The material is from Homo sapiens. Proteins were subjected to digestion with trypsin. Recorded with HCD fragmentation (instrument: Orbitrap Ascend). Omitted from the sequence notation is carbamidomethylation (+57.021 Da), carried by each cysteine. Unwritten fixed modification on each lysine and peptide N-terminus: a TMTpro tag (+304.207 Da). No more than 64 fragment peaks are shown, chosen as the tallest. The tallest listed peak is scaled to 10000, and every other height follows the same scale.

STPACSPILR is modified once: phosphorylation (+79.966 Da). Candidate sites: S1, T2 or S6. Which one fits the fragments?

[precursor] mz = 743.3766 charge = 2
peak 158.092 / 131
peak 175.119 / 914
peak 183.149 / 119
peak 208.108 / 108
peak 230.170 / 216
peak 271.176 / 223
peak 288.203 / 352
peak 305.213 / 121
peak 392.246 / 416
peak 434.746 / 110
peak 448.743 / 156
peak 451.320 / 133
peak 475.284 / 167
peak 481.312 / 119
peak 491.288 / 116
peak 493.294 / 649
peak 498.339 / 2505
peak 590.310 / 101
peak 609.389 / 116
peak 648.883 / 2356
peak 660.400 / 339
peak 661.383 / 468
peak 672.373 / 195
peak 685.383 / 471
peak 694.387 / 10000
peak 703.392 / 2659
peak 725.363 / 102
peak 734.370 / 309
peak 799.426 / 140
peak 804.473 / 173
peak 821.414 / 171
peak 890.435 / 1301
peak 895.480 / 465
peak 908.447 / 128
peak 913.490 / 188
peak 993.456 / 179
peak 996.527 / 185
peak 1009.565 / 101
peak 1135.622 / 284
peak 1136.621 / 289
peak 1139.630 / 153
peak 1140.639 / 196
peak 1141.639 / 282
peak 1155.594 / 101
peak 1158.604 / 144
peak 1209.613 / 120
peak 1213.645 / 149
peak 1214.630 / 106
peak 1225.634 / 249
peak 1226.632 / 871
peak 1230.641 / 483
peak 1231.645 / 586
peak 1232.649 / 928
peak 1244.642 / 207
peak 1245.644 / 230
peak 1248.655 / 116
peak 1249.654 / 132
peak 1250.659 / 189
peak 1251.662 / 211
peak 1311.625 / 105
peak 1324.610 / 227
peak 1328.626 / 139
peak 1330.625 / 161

Putting the modification on S6 matches b_2 at 493.294, b_4 at 661.383 and y_8 at 993.456; putting it on T2 does not. Ion evidence (b_1 at 392.246, b_2 at 493.294 and b_4 at 661.383) fits S6, not S1. The peptide is STPACS(ph)PILR; the site is S6.

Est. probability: 99%
Peak annotations: y_1 175.12 | y_2 288.20 | y_4 498.34 | y_8 993.46 | b_1 392.25 | b_2 493.29 | b_4 661.38 | b_5 821.41 | b_9 1311.63 | y_1-NH3 158.09 | y_2-NH3 271.18 | y_4-NH3 481.31 | y_8-H3PO4 895.48 | y_9-H3PO4 996.53 | b_2-H2O 475.28 | b_6-H3PO4 890.44 | b_9-H3PO4 1213.65 | parent-H3PO4^2 694.39 | parent-H2O^2 734.37 | tag ion 305.21